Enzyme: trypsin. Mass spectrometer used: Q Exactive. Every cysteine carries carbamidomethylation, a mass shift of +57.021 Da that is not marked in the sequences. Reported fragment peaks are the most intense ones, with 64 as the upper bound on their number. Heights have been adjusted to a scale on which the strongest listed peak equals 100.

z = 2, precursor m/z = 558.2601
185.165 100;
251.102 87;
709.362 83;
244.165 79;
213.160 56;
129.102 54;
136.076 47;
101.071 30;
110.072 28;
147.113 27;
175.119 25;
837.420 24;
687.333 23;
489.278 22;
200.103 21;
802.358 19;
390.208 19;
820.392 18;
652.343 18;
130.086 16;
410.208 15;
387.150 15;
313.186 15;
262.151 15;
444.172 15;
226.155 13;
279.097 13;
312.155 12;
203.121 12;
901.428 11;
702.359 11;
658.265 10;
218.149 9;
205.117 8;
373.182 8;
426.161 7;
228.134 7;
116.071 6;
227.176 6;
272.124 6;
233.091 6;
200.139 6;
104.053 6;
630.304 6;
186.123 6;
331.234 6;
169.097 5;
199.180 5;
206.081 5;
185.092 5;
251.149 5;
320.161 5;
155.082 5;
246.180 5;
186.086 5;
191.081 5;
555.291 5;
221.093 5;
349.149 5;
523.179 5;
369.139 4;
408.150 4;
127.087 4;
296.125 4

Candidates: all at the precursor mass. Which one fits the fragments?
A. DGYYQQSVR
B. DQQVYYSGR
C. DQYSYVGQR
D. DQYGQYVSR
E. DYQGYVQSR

E.

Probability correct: 0.99
Peak assignments: immonium Q 101.071, immonium Y 136.076, y1 175.119, a2 251.102, y2 262.151, b2 279.097, int(GYV) 320.161, int(YQG) 349.149, y3-NH3 373.182, y3 390.208, y7-H2O²⁺ 410.208, y4 489.278, y5 652.343, y6 709.362, y7-NH3 820.392, y7 837.420